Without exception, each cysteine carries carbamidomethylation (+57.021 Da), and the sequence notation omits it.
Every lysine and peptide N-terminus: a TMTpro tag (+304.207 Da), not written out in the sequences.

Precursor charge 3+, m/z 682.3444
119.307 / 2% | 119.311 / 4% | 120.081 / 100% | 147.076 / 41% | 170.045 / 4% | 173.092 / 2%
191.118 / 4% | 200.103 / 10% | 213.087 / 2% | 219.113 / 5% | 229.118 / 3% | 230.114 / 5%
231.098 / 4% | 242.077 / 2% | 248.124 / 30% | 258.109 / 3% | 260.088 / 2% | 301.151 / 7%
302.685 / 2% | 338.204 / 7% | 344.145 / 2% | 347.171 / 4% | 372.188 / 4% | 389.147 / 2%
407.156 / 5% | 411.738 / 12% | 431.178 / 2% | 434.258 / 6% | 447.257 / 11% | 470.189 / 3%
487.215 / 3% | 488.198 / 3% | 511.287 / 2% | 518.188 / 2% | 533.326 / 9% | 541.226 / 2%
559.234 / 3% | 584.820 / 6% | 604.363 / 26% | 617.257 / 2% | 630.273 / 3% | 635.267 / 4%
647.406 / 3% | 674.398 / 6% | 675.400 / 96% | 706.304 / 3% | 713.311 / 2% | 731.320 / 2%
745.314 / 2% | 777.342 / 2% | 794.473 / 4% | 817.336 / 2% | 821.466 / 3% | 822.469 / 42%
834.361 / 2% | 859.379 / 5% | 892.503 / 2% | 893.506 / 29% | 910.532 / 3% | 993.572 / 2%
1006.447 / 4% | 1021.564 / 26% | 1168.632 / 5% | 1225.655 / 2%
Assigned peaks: {"imm F": 120.081, "b4": 675.400, "b5": 822.469, "y1": 147.076, "y2": 248.124, "b6": 893.506, "b7": 1021.564, "b3": 604.363, "int. AQ": 200.103, "b2": 533.326, "y3-H2O": 301.151, "b1": 434.258, "y9-H2O": 859.379, "b8": 1168.632, "y2-H2O": 230.114, "int. AF": 219.113, "int. FGSD": 407.156, "y2-NH3": 231.098, "int. FAQ": 347.171, "int. AF-CO": 191.118, "y4-H2O": 372.188, "y10-H2O": 1006.447, "a5": 794.473, "y5-H2O": 487.215, "int. DAA": 258.109, "y5-NH3": 488.198, "int. DL": 229.118, "a4": 647.406, "int. DLD": 344.145, "a7": 993.572, "b9": 1225.655, "int. SDLD": 431.178, "int. GSD-H2O": 242.077, "int. AT": 173.092, "int. GSD": 260.088}
Suggested sequence: EVAAFAQFGSDLDAATQ
Confidence in the match: 0.99
Next best: nothing close
Share of listed intensity explained: 83%
Bond coverage: 11 of 16
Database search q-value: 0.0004
Precursor neutral mass: 2044.011 Da

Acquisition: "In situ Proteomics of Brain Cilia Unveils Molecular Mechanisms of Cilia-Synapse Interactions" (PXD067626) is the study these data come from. The sample material stems from Mus musculus. The sample: extract: streptavidin-enriched biotinylated proteins. Proteolysis was carried out with trypsin. The peptide ions were fragmented by HCD.